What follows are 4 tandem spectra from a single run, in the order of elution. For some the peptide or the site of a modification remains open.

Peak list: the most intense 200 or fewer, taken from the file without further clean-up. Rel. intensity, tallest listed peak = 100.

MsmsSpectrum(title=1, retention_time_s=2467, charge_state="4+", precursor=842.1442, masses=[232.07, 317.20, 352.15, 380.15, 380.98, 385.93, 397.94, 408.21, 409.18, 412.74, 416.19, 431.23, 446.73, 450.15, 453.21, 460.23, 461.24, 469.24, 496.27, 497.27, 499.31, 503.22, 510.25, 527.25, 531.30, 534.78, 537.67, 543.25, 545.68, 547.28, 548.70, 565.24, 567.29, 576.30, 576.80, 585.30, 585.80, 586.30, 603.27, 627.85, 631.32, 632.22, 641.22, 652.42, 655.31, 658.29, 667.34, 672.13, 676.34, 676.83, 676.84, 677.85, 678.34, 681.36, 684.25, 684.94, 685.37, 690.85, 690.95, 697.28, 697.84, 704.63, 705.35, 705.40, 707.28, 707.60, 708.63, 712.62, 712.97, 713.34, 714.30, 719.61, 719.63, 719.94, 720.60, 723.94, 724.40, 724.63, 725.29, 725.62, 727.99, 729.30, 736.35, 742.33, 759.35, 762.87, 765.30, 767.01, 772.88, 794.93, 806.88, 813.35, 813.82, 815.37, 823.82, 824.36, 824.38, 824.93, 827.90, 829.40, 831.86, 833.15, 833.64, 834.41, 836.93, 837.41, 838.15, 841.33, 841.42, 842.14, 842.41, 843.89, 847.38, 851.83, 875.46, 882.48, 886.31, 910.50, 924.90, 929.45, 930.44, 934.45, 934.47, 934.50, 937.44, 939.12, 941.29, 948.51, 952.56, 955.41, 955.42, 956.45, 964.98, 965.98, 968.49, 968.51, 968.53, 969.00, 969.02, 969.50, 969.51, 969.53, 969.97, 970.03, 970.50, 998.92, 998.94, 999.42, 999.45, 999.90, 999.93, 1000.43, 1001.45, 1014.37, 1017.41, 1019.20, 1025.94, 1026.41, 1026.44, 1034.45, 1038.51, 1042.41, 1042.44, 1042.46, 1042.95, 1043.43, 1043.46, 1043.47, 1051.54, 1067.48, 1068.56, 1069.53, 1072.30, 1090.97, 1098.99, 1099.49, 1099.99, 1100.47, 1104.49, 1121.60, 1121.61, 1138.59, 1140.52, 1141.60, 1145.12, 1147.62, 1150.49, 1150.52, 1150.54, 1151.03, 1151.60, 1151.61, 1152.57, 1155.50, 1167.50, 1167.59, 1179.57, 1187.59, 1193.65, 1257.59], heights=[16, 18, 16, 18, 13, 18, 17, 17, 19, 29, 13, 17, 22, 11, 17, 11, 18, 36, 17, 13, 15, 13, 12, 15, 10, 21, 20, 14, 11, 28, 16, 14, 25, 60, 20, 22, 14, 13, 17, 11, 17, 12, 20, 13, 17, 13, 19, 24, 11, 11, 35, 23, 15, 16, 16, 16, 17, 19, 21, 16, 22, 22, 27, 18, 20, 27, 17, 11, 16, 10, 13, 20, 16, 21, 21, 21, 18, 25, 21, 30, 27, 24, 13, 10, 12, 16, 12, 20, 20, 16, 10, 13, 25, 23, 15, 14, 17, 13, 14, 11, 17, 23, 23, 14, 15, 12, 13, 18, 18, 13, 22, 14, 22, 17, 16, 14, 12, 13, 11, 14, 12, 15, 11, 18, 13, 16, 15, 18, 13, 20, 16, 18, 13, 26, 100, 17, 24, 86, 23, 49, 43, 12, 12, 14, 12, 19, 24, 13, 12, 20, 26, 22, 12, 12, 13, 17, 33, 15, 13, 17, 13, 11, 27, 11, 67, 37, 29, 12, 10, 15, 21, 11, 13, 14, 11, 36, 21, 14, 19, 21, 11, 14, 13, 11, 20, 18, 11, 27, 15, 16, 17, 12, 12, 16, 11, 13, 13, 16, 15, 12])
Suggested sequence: no reliable match

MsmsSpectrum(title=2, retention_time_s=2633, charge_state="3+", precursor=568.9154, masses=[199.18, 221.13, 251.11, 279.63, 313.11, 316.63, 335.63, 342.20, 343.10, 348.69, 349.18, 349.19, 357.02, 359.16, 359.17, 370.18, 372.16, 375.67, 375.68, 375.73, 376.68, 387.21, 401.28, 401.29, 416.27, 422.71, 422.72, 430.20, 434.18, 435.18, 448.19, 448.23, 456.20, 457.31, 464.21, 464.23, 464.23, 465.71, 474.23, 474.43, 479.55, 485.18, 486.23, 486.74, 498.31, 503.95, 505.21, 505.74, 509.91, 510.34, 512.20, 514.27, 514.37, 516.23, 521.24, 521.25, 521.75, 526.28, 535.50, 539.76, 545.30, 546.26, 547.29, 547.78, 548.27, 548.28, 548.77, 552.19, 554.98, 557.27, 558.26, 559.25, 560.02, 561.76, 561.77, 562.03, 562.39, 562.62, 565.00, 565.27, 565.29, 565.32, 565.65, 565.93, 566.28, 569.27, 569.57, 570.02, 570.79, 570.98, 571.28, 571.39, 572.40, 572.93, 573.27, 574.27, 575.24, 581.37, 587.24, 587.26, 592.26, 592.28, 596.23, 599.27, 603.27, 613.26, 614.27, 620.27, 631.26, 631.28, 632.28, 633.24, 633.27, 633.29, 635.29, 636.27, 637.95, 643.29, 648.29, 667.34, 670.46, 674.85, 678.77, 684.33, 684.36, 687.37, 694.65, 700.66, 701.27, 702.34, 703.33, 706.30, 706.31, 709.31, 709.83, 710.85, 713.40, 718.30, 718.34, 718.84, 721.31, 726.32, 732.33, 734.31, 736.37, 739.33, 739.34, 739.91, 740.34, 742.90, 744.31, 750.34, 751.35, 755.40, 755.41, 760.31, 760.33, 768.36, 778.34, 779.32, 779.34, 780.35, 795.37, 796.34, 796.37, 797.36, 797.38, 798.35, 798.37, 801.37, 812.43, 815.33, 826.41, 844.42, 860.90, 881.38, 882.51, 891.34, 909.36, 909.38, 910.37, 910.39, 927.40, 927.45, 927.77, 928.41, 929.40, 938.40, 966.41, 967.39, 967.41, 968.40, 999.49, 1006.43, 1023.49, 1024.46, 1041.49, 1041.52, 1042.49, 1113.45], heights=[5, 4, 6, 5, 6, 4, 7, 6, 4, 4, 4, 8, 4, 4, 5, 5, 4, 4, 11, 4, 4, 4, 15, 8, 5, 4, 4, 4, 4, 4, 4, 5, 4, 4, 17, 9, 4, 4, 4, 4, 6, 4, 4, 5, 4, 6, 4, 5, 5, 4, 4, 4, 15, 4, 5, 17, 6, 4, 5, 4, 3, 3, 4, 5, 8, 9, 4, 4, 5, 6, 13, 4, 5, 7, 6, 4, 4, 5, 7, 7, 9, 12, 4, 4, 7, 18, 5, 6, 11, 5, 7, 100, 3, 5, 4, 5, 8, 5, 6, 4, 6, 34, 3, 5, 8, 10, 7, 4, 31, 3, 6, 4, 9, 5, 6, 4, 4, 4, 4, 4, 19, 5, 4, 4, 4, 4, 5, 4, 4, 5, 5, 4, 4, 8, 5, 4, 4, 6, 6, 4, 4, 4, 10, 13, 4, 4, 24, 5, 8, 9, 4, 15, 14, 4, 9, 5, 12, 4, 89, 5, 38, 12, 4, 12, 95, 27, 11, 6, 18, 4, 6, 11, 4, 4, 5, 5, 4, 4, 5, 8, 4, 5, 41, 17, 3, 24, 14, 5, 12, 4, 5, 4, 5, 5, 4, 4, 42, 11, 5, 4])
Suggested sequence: EERDTFMGFQDVCK - almost certain
Protein's organism: Candidatus Lokiarchaeum | Residues the ladder does not order: E1-T5, V12-K14
Peak identities:
349.19,y3
370.18,y6++
387.21,a3
464.21,y4
512.20,b4-H2O
574.27,y5-H2O
575.24,y5-NH3
592.28,y5
603.27,a5
613.26,b5-H2O
631.26,b5
678.77,b11++
739.34,y6
740.34,y6 M+1
750.34,a6
751.35,a6 M+1
760.33,b6-H2O
778.34,b6
779.32,y7-NH3
779.34,b6 M+1
780.35,b6 M+2
796.37,y7
797.36,y7 M+1
798.37,y7 M+2
881.38,a7
909.38,b7
910.39,b7 M+1
927.40,y8
928.41,y8 M+1
938.40,a8
966.41,b8
967.41,b8 M+1
968.40,b8 M+2
1113.45,b9

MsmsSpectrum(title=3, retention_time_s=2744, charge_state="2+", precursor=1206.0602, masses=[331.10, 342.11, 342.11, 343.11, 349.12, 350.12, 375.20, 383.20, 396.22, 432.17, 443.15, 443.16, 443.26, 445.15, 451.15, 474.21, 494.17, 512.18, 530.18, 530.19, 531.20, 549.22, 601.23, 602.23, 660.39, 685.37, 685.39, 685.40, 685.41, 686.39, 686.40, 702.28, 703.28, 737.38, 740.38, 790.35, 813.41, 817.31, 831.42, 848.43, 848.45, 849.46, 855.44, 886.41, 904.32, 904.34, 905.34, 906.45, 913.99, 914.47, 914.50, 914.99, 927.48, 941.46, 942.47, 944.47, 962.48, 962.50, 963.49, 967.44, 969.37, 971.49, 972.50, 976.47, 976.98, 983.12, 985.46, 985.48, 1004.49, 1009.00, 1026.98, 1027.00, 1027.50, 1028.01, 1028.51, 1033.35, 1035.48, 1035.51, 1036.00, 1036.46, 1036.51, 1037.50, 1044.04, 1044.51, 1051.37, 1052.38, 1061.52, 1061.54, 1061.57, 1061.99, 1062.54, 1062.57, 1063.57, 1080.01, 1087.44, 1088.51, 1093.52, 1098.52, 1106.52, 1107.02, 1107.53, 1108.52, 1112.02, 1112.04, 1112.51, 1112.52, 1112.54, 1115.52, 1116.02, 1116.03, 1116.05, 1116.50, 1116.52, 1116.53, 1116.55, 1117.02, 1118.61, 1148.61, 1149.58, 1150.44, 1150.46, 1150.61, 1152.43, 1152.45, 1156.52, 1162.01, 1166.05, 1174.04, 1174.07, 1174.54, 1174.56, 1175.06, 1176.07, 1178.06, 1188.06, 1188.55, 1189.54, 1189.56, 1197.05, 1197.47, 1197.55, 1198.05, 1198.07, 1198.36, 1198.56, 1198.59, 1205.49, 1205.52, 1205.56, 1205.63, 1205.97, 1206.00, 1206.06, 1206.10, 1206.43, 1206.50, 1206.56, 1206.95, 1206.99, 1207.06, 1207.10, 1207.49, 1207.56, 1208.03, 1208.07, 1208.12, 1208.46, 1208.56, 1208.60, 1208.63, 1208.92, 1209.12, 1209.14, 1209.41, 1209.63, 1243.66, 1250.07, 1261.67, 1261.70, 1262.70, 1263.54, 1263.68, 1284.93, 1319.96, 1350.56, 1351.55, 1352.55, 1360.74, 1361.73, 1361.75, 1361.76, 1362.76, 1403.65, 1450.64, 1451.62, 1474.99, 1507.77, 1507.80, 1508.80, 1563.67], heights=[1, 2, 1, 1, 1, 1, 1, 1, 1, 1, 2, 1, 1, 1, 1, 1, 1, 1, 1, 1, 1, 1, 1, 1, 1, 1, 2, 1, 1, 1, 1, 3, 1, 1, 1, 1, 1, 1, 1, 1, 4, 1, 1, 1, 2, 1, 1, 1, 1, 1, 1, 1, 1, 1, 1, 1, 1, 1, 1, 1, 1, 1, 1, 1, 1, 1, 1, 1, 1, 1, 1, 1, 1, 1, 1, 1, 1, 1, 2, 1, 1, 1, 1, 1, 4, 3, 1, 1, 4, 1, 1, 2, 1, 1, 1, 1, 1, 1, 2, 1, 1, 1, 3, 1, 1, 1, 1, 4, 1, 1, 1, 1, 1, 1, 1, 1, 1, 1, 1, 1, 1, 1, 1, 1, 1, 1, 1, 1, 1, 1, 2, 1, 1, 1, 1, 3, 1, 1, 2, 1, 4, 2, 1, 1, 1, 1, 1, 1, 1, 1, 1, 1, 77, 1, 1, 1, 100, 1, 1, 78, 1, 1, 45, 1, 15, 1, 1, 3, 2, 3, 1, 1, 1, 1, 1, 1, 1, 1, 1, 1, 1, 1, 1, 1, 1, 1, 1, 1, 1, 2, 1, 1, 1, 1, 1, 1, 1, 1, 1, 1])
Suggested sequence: STGKPTLYNVSLIM(+15.99)SDTGSTC(+57.02)Y - more likely than not
Peak identities:
342.11,y2
349.12,int STC(+57.02)
443.16,y3
451.15,int M(+15.99)SDT
512.18,y4-H2O
530.19,y4
531.20,y4 M+1
685.39,b7
686.39,b7 M+1
831.42,b8-NH3
848.45,b8
849.46,b8 M+1
941.46,b18++
944.47,b9-H2O
962.50,b9
976.47,b19-NH3++
976.98,b19-NH3++ M+1
1026.98,b20-NH3++
1035.51,b20++
1061.57,b10
1062.57,b10 M+1
1063.57,b10 M+2
1106.52,b21-H2O++
1107.02,b21-H2O++ M+1
1112.02,y20++
1112.52,y20++ M+1
1115.52,b21++
1116.02,b21++ M+1
1116.03,b21++ M+1
1148.61,b11
1150.44,y10
1174.07,p-CH4SO++
1174.56,p-CH4SO++ M+1
1175.06,p-CH4SO++ M+2
1197.05,p-H2O++
1197.55,p-NH3++
1198.05,p-NH3++ M+1
1198.56,p-NH3++ M+2
1206.06,p++
1243.66,b12-H2O
1261.67,b12
1263.54,y11
1350.56,y12
1351.55,y12 M+1
1352.55,y12 M+2
1563.67,y14

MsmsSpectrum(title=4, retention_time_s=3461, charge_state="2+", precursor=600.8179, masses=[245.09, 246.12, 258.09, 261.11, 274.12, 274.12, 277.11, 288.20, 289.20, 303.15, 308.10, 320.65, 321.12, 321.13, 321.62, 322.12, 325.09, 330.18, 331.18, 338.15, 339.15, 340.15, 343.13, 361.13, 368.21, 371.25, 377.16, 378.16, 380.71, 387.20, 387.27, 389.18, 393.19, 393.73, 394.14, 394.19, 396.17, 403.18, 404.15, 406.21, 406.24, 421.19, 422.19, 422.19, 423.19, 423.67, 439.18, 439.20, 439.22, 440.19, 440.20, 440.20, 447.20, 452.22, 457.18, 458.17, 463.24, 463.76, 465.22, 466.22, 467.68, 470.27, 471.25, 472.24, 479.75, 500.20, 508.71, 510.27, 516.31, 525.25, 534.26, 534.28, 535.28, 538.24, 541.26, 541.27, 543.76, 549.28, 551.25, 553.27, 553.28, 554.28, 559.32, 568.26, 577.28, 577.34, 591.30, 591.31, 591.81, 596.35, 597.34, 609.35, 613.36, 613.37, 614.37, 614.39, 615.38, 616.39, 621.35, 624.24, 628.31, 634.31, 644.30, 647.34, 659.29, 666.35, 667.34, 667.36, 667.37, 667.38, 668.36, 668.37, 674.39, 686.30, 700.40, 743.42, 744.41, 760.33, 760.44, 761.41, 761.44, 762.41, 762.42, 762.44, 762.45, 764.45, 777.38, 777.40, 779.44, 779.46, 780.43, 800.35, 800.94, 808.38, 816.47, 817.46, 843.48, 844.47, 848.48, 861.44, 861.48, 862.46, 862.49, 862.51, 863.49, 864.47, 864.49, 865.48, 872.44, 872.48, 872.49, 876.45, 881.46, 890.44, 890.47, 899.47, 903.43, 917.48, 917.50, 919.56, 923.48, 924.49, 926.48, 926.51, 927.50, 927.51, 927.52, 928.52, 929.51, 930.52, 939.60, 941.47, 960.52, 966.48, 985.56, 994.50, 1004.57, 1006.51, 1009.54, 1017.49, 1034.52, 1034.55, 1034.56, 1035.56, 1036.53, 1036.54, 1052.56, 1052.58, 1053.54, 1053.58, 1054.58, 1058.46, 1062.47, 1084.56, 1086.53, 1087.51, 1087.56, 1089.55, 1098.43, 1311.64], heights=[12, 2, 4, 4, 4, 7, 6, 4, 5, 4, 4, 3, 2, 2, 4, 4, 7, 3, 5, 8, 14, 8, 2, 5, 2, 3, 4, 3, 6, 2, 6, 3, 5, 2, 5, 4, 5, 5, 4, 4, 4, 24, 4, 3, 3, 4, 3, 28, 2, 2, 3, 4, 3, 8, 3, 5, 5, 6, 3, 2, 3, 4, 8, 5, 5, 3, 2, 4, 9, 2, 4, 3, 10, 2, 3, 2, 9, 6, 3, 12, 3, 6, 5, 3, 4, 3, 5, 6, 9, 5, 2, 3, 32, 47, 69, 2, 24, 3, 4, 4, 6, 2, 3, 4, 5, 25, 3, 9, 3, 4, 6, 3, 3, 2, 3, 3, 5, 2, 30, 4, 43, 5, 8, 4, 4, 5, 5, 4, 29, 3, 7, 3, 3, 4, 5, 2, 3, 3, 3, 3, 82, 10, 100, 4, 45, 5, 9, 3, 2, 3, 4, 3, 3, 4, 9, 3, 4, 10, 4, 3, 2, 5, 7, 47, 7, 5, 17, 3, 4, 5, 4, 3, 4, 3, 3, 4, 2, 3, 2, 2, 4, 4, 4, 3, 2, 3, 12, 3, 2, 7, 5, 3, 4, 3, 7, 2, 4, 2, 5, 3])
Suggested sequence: IC(+57.02)FLIFSSGR via the M+1 peak - almost certain
Protein's organism: Candidatus Lokiarchaeum | Residues the ladder does not order: S8-R10
Peak identities:
274.12,b2
389.18,y4-NH3
393.19,a3
403.18,b3-H2O
406.21,y4
421.19,b3
422.19,b3 M+1
422.19,b3 M+1
463.76,y8++
534.28,b4
535.28,b4 M+1
543.76,y9++
553.27,y5
554.28,y5 M+1
591.31,p-H2O++
591.81,p-NH3++
666.35,y6
667.34,y6 M+1
761.44,y7-H2O
762.41,y7-NH3
762.44,y7-H2O M+1
779.44,y7
881.46,b7
926.51,y8
927.51,y8 M+1
927.52,y8 M+1
928.52,y8 M+2
1086.53,y9

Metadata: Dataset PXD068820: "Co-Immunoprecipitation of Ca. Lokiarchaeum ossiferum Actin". The biological source of the sample is Candidatus Lokiarchaeum ossiferum. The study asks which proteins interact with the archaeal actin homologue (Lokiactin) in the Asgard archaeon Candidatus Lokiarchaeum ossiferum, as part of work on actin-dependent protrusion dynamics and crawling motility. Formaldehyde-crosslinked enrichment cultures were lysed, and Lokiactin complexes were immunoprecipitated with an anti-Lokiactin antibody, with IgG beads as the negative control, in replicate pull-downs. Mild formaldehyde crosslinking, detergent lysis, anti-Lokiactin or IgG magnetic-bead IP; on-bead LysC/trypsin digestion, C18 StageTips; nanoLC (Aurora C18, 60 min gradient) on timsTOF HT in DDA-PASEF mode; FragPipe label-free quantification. Proteolysis was carried out with trypsin. The mass spectrometer was timsTOF HT.